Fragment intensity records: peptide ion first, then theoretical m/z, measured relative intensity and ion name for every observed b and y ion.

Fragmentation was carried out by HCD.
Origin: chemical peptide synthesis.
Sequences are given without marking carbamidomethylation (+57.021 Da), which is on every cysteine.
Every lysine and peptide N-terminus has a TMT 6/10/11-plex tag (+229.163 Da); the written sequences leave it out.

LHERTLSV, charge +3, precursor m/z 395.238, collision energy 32
• 533.81 — 999 = b_7++
• 433.76 — 909 = b_5++
• 490.30 — 889 = b_6++
• 118.09 — 639 = y_1
• 383.23 — 559 = b_4++
• 318.20 — 539 = y_3
• 343.25 — 509 = b_1
• 205.12 — 400 = y_2
• 704.39 — 210 = y_6
• 240.66 — 200 = b_2++
• 480.31 — 170 = b_2
• 609.36 — 150 = b_3
• 575.35 — 120 = y_5
• 305.18 — 70 = b_3++
• 419.25 — 40 = y_4
• 866.50 — 30 = b_5

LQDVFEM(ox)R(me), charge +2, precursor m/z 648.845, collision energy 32
• 586.34 — 999 = b_3
• 961.52 — 799 = b_6
• 336.17 — 500 = y_2
• 343.25 — 380 = b_1
• 189.13 — 370 = y_1
• 685.41 — 360 = b_4
• 711.35 — 250 = y_5
• 832.48 — 250 = b_5
• 471.31 — 150 = b_2
• 954.43 — 90 = y_7
• 1108.55 — 80 = b_7
• 826.38 — 50 = y_6
• 612.28 — 40 = y_4
• 465.21 — 20 = y_3

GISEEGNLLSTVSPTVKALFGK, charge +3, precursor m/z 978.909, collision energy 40
• 916.46 — 999 = b_7
• 1029.54 — 509 = b_8
• 764.49 — 320 = y_5
• 709.96 — 300 = y_9++
• 580.37 — 280 = y_3
• 616.35 — 280 = b_4
• 745.39 — 280 = b_5
• 1142.63 — 260 = b_9
• 433.30 — 250 = y_2
• 802.41 — 240 = b_6
• 400.28 — 220 = b_2
• 287.19 — 210 = b_1
• 693.45 — 210 = y_4
• 1121.74 — 210 = y_6
• 1418.91 — 200 = y_9
• 753.48 — 180 = y_10++
• 376.28 — 170 = y_1
• 487.31 — 140 = b_3
• 1229.66 — 120 = b_10
• 1505.95 — 120 = y_10
• 1086.12 — 100 = b_17++
• 561.38 — 90 = y_6++
• 610.91 — 70 = y_7++
• 1330.71 — 70 = b_11
• 897.05 — 60 = y_13++
• 1220.81 — 60 = y_7
• 953.59 — 50 = y_14++
• 1429.77 — 50 = b_12
• 1516.81 — 50 = b_13
• 853.53 — 40 = y_12++
• 1321.86 — 40 = y_8
• 803.01 — 30 = y_11++
• 1178.18 — 30 = b_19++
• 1605.01 — 30 = y_11
• 1793.09 — 30 = y_13
• 661.43 — 20 = y_8++
• 1095.67 — 20 = y_17++
• 1251.71 — 20 = b_20++
• 1706.06 — 20 = y_12

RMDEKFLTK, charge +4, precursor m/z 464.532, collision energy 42
• 316.67 — 999 = b_3++
• 477.32 — 929 = y_2
• 376.28 — 679 = y_1
• 590.41 — 400 = y_3
• 193.64 — 310 = b_1++
• 369.24 — 220 = y_4++
• 386.27 — 160 = b_1
• 737.48 — 160 = y_4
• 761.38 — 160 = b_4
• 612.39 — 150 = y_6++
• 632.34 — 130 = b_3
• 633.36 — 120 = b_6++
• 381.19 — 110 = b_4++
• 547.87 — 100 = y_5++
• 422.57 — 80 = b_6+++
• 559.82 — 60 = b_5++
• 735.43 — 50 = y_8++
• 373.55 — 40 = b_5+++
• 517.31 — 40 = b_2
• 689.90 — 40 = b_7++
• 259.16 — 30 = b_2++
• 669.91 — 30 = y_7++
• 740.42 — 30 = b_8++
• 493.95 — 20 = b_8+++

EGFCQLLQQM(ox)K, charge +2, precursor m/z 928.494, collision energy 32
• 964.48 — 999 = b_6
• 1077.56 — 849 = b_7
• 851.39 — 789 = b_5
• 376.28 — 699 = y_1
• 359.21 — 649 = b_1
• 1205.62 — 619 = b_8
• 1333.68 — 480 = b_9
• 563.30 — 440 = b_3
• 723.33 — 340 = b_4
• 416.23 — 270 = b_2
• 779.43 — 250 = y_4
• 892.51 — 220 = y_5
• 651.37 — 200 = y_3
• 523.31 — 170 = y_2
• 1005.60 — 110 = y_6
• 1497.78 — 100 = y_10
• 1133.66 — 70 = y_7
• 1293.69 — 70 = y_8
• 1480.71 — 60 = b_10
• 1440.75 — 20 = y_9

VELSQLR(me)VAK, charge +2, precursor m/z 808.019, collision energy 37
• 458.28 — 999 = b_2
• 329.24 — 899 = b_1
• 1286.80 — 759 = y_9
• 786.46 — 589 = b_5
• 447.31 — 480 = y_2
• 376.28 — 470 = y_1
• 571.37 — 410 = b_3
• 1157.76 — 410 = y_8
• 546.38 — 390 = y_3
• 658.40 — 380 = b_4
• 1044.67 — 370 = y_7
• 579.38 — 330 = y_8++
• 899.54 — 290 = b_6
• 957.64 — 150 = y_6
• 415.29 — 100 = y_5++

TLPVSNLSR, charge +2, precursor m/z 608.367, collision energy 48
• 444.30 — 999 = b_2
• 331.22 — 839 = b_1
• 175.12 — 569 = y_1
• 772.43 — 220 = y_7
• 640.42 — 170 = b_4
• 727.46 — 120 = b_5
• 262.15 — 110 = y_2
• 576.31 — 80 = y_5
• 841.50 — 80 = b_6
• 375.24 — 70 = y_3
• 885.52 — 60 = y_8
• 489.28 — 50 = y_4
• 541.35 — 50 = b_3
• 675.38 — 30 = y_6

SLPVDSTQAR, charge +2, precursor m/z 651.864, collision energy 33
• 562.29 — 999 = y_5
• 430.29 — 839 = b_2
• 317.20 — 609 = b_1
• 741.43 — 430 = b_5
• 175.12 — 340 = y_1
• 873.44 — 340 = y_8
• 626.41 — 110 = b_4
• 986.53 — 70 = y_9
• 246.16 — 50 = y_2
• 437.22 — 40 = y_8++
• 677.32 — 40 = y_6
• 828.47 — 40 = b_6
• 929.51 — 40 = b_7
• 1128.61 — 40 = b_9
• 374.21 — 30 = y_3
• 1057.57 — 30 = b_8
• 475.26 — 20 = y_4
• 493.77 — 20 = y_9++
• 527.34 — 20 = b_3
• 776.39 — 20 = y_7